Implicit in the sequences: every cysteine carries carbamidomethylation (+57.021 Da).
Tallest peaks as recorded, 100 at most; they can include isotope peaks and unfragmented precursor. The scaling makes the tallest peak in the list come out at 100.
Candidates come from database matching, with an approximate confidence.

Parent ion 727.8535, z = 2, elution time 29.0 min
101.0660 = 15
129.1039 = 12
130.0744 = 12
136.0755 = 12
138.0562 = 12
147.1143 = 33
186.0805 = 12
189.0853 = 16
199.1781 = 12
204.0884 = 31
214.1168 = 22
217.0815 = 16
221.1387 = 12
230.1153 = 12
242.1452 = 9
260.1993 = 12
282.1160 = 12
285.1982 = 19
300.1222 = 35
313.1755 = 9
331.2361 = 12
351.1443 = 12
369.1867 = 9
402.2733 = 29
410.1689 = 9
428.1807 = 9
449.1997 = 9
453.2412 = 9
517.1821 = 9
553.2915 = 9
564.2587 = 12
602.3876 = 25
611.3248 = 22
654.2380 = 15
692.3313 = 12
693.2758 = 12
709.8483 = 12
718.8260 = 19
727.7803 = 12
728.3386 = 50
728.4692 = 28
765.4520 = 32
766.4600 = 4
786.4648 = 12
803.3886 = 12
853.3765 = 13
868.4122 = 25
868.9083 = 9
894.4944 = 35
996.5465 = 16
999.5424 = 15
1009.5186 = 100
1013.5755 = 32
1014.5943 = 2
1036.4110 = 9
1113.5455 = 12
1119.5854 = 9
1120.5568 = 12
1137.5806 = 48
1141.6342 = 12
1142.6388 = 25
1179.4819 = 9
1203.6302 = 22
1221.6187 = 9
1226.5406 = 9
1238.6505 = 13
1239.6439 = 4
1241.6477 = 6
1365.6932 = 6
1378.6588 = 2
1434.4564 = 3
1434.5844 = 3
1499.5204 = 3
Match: DTTQDEYTVAAIK [99%]
Modifications: none | Formula: C62H99N15O25 | Monoisotopic mass: 1453.6937 Da | Bonds covered: 10 of 12 | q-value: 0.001 | Protein: Sulfatase 1A (A0A1Z5L0G8) | Stretches of unproven order: D1-T2, T8-V9
What each peak is: y1 = 147.1143, y2 = 260.1993, y3 = 331.2361, y4 = 402.2733, y6 = 602.3876, y7 = 765.4520, y8 = 894.4944, y9 = 1009.5186, y10 = 1137.5806, y11 = 1238.6505, b2 = 217.0815, y1-18 = 129.1039, y10-18 = 1119.5854, y10-17 = 1120.5568, y11-17 = 1221.6187, b3-18 = 300.1222, b4-18 = 428.1807, b9-17 = 1036.4110, a2 = 189.0853, internal-TQ = 230.1153, immonium Y = 136.0755, y7 13C = 766.4600, y11 13C = 1239.6439

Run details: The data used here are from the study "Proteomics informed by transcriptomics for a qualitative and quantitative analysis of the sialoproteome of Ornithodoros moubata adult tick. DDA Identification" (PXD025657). The sample is from Ornithodoros moubata. Sample conditions: material: saliva; time: adult. For digestion, trypsin was used. Acquisition instrument: TripleTOF 6600.